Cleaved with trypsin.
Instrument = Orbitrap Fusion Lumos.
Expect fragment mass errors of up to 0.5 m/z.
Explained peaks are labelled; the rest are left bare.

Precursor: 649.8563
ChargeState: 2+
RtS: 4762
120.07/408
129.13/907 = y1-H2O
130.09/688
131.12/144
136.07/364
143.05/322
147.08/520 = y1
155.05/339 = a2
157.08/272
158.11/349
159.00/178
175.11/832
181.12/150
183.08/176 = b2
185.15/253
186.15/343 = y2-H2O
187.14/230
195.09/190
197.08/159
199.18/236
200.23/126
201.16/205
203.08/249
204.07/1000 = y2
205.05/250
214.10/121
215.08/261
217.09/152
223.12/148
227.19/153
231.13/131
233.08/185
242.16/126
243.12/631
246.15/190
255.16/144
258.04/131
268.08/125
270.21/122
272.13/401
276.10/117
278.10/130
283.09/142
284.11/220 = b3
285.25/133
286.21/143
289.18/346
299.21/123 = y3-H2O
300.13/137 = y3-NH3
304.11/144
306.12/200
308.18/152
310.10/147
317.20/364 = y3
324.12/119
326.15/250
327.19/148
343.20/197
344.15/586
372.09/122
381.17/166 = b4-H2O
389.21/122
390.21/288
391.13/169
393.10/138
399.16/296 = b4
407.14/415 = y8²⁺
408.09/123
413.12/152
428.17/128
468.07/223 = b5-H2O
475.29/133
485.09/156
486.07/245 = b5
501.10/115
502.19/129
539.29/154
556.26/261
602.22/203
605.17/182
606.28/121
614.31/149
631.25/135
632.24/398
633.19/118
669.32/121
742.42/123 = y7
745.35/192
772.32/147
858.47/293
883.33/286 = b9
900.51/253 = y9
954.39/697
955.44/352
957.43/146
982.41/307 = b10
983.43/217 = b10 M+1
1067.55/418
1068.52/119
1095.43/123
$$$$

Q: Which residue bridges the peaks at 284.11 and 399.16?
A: gap=115.05; residue=aspartate (D); residue mass=115.03

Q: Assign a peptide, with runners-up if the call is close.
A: (-17.03)-QATDSALRGVIGK, probability 99%

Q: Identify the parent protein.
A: Protein HflK (hflK, P0ABC8), residues 186 to 198.